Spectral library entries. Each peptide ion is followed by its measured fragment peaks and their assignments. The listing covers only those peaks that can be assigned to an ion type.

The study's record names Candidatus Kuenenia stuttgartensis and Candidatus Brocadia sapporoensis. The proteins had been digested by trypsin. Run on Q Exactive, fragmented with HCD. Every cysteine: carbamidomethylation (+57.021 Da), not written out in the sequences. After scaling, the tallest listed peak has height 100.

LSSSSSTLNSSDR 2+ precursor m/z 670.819
173.129(93) <a2>
175.120(87) <y1>
183.114(76) <b2-H2O>
201.124(80) <b2>
270.145(35) <b3-H2O>
464.211(37) <y4>
578.253(76) <y5>
691.335(45) <y6>
792.386(44) <y7>
879.418(100) <y8>
966.443(85) <y9>
1053.479(49) <y10>
1140.494(80) <y11>
1227.529(33) <y12>
Match probability: 99%